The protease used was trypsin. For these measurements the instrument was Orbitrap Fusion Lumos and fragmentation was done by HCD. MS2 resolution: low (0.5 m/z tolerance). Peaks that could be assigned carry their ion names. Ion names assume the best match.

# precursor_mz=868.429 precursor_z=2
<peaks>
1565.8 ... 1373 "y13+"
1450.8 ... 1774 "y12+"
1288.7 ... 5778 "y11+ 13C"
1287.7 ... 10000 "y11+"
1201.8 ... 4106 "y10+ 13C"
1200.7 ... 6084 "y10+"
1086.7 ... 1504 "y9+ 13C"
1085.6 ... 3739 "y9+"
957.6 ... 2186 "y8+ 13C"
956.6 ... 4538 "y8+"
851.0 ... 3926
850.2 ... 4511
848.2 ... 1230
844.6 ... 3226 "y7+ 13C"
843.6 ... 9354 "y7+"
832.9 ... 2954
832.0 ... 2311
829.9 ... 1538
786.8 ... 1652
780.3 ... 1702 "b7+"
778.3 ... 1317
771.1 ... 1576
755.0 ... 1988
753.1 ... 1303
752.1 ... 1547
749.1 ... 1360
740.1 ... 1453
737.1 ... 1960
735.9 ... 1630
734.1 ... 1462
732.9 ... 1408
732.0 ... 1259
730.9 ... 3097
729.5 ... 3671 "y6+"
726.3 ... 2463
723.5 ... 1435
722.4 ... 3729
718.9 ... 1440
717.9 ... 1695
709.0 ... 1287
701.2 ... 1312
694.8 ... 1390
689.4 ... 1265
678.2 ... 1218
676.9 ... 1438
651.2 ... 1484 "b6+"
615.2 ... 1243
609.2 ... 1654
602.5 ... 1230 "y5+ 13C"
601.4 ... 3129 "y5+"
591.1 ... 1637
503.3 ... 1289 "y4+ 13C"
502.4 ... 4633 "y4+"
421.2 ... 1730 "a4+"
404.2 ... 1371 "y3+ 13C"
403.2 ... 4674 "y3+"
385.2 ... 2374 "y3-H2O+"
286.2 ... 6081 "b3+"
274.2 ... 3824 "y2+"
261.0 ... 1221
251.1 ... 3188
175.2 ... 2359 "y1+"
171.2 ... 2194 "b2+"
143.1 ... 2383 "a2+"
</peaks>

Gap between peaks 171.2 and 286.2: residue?
Gap 115.0: aspartate (D), residue mass 115.0.

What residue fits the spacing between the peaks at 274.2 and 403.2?
The residue mass of glutamate (E) is 129.0, which matches the gap of 129.0.

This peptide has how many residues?
15 amino acid residues.

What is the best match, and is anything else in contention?
GLDYSDEINQVVEVR [0.99]